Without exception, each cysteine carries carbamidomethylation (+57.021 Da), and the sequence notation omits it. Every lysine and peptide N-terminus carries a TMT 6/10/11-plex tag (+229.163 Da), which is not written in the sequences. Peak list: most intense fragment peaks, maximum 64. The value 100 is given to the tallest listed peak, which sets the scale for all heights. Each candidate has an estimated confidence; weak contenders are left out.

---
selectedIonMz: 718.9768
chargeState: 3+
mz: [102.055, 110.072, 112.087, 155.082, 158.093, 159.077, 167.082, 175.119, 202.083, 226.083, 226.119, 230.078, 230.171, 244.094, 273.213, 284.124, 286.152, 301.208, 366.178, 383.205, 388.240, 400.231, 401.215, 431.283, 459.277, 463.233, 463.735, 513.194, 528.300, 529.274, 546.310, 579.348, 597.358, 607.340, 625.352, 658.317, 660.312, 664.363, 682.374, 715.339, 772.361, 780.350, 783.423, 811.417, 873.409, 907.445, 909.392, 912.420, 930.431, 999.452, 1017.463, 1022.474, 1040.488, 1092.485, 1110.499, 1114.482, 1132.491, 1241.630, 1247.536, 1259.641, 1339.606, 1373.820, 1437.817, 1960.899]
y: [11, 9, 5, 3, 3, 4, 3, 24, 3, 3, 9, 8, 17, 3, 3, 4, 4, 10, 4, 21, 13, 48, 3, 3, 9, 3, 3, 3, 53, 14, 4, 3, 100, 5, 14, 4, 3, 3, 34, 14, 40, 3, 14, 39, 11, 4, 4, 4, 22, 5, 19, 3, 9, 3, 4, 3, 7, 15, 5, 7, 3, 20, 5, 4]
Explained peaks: 102.055: immonium E, 112.087: immonium R-NH3, 155.082: int PG, 158.093: y1-NH3, 159.077: int SA, 175.119: y1, 202.083: int ND-CO, 226.083: int EN-H2O, 226.119: int PQ, 230.078: int ND, 230.171: whole tag, 244.094: int EN, 273.213: a1, 284.124: int PGE, 286.152: y2-NH3, 301.208: b1, 383.205: y3-NH3, 388.240: b2, 400.231: y3, 431.283: a3, 459.277: b3, 513.194: int PGEND, 528.300: b4-H3PO4, 529.274: y4, 625.352: b5-H3PO4, 658.317: y5, 682.374: b6-H3PO4, 715.339: y6, 772.361: y7, 780.350: b6, 811.417: b7-H3PO4, 873.409: y8, 909.392: b7, 912.420: y9-H2O, 930.431: y9, 999.452: y10-H2O, 1017.463: y10, 1040.488: b9-H3PO4, 1114.482: y11-H2O, 1132.491: y11
Best hit: ASAS[Phospho]PGENDSGTGGEEPQR
Conf.: 0.99
Modifications: phosphorylation on S4; Theoretical neutral mass: 2153.9065 Da; From protein: Zinc finger homeobox protein 3 (ZFHX3, Q15911); Position in protein: 2622-2640; Species: Homo sapiens; Precursor neutral mass: 2153.909 Da; Order not fixed by the main ion series: S4-G6, P17-Q18

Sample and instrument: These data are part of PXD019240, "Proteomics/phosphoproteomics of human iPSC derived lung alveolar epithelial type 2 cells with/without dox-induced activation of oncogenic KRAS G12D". This one is from Homo sapiens. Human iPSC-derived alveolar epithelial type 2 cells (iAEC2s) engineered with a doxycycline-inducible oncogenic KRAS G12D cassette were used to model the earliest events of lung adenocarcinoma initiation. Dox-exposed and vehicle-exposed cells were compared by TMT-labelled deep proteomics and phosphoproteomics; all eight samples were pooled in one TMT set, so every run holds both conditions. Sample details: strain: iPSC line with NKX2-1 GFP and SFTPC tdTomato reporters; material: iPSC-derived alveolar epithelial type 2 cells; genotype: doxycycline-inducible KRAS G12D in AAVS1; extract: phosphopeptide enrichment; tmt mix: doxycycline vs vehicle. The peptides come from proteins digested with trypsin. Mass spectrometer: Q Exactive HF-X. Fragment m/z values are singly charged equivalents where a charge could be assigned, and as recorded otherwise.